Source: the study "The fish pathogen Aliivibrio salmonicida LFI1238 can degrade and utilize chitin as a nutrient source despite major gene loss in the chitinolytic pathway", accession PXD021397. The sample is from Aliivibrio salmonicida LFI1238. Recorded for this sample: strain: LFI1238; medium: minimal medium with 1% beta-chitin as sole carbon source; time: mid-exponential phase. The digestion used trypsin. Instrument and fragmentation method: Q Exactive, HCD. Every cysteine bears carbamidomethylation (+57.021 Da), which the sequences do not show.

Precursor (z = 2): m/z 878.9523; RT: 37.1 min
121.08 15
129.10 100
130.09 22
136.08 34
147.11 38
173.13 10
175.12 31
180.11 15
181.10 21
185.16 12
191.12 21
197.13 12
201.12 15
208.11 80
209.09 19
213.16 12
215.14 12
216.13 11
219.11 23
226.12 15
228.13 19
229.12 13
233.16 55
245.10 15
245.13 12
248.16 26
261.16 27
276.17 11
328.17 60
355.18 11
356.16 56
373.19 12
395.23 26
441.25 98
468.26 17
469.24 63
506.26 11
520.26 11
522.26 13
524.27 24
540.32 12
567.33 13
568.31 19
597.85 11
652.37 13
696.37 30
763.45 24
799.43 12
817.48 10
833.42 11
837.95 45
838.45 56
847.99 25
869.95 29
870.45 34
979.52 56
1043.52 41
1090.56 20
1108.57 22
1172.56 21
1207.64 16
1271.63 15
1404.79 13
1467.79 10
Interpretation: QPFLVEPM[Oxidation]FKEFTK - confident, 99%
Mods: oxidation on M8
Mass error: -0.3 ppm
Explained intensity: 53%
Backbone bonds with an ion: 11 of 13
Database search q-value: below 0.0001
Matched peaks:
121.08 15 none
129.10 100 y1-H2O
130.09 22 y1-NH3
136.08 34 none
147.11 38 y1
173.13 10 none
175.12 31 none
180.11 15 none
181.10 21 none
185.16 12 none
191.12 21 none
197.13 12 none
201.12 15 none
208.11 80 b2-H2O
209.09 19 b2-NH3
213.16 12 none
215.14 12 none
216.13 11 none
219.11 23 none
226.12 15 b2
228.13 19 none
229.12 13 none
233.16 55 none
245.10 15 none
245.13 12 none
248.16 26 y2
261.16 27 none
276.17 11 none
328.17 60 none
355.18 11 b3-H2O
356.16 56 b3-NH3
373.19 12 b3
395.23 26 y3
441.25 98 none
468.26 17 b4-H2O
469.24 63 b4-NH3
506.26 11 y4-H2O
520.26 11 int(PM[Oxidation]FK)
522.26 13 y8++
524.27 24 y4
540.32 12 none
567.33 13 b5-H2O
568.31 19 b5-NH3
597.85 11 none
652.37 13 y5
696.37 30 b6-H2O
763.45 24 none
799.43 12 y6
817.48 10 none
833.42 11 none
837.95 45 none
838.45 56 none
847.99 25 none
869.95 29 prec-H2O++
870.45 34 prec-H2O++ M+1
979.52 56 y8-CH4SO
1043.52 41 y8
1090.56 20 none
1108.57 22 y9-CH4SO
1172.56 21 y9
1207.64 16 y10-CH4SO
1271.63 15 y10
1404.79 13 none
1467.79 10 y12-CH4SO